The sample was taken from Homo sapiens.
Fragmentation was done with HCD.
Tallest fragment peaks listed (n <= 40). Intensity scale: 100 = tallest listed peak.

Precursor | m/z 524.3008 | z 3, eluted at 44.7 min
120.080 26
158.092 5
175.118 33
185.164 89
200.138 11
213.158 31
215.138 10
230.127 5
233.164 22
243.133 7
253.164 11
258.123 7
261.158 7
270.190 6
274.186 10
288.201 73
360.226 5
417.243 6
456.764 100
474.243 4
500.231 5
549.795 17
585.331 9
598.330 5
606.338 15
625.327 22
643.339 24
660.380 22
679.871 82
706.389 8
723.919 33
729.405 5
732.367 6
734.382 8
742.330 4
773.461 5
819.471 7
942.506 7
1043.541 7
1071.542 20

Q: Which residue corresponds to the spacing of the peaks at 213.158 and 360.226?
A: They sit 147.068 apart, and that matches phenylalanine (F) (residue mass 147.068).

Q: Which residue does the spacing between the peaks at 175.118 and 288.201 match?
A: The peaks are 113.083 apart, matching leucine or isoleucine (L/I) with residue mass 113.084.

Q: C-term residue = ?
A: Arginine (R)

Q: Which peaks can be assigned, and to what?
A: 120.08: imm(F) | 158.09: y1-NH3 | 175.12: y1 | 185.16: a2 | 213.16: b2 | 215.14: EI-CO internal | 233.16: FL-CO internal | 243.13: EI internal | 261.16: FL internal | 270.19: y2-H2O | 288.20: y2 | 360.23: b3 | 417.24: y3 | 456.76: y7++ | 549.80: y9++ | 606.34: y10++ | 625.33: y5-H2O | 643.34: y5 | 679.87: y11++ | 729.41: y12++

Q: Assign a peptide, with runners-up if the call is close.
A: LVFLADLRPEEIR (confidence 99%)

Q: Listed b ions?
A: b2 and b3.

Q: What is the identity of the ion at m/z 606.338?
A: The ion observed at m/z 606.338 is y10++. It represents the last 10 residues (LADLRPEEIR), charge 2+.